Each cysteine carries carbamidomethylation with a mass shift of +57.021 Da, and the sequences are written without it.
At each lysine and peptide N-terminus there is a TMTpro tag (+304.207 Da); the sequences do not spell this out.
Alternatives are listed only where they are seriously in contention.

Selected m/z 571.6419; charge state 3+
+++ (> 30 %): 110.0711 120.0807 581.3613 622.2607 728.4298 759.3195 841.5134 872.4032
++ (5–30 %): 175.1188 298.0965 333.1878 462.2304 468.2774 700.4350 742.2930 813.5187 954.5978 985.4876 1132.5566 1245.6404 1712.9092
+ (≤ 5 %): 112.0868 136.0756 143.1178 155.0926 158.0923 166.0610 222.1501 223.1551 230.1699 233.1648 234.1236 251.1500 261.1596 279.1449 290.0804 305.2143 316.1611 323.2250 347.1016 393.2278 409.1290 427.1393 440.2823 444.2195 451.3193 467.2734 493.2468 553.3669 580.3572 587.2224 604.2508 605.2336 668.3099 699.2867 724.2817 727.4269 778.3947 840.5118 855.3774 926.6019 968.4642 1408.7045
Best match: YLFLIHCEGTR
P(correct): 99%
Not ruled out: none
Modifications: only the fixed ones
Elemental formula: C72[13C]7H122N18[15N]2O20S
Error: -0.1 ppm
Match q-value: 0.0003
From protein: 1-acyl-sn-glycerol-3-phosphate acyltransferase delta (Agpat4, Q924S1)
Residues whose order the peaks leave open: G9-T10
Peak labels:
y6: 759.3195
b3: 728.4298
y5: 622.2607
H immonium: 110.0711
b2: 581.3613
b4: 841.5134
F immonium: 120.0807
y7: 872.4032
b1: 468.2774
y9: 1132.5566
y8: 985.4876
y3: 333.1878
y4: 462.2304
b5: 954.5978
y10: 1245.6404
a3: 700.4350
y1: 175.1188
p: 1712.9092
a4: 813.5187
y6-17: 742.2930
int(HC): 298.0965
a1: 440.2823
y5-17: 605.2336
a2: 553.3669
y1-17: 158.0923
whole tag: 305.2143
Y immonium: 136.0756
int(LF): 261.1596
int(IH): 251.1500
int(CEG): 347.1016
y7-17: 855.3774
a5: 926.6019
int(LF-28): 233.1648
int(CE): 290.0804
y3-17: 316.1611
y8^2+: 493.2468
R-17 immonium: 112.0868
int(HCE-18): 409.1290
int(HCE): 427.1393
y5-18: 604.2508
y8-17: 968.4642
int(IH-28): 223.1551
y4-18: 444.2195

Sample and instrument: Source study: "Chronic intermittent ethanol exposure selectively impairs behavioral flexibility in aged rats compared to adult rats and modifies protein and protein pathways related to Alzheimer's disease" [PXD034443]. organism=Rattus norvegicus. Sample details: material: hippocampus; time: young adult (8 weeks old at start); tmt mix: ethanol gavage and water gavage rats; fraction: 18. The digestion used trypsin. For these measurements the instrument was Q Exactive HF.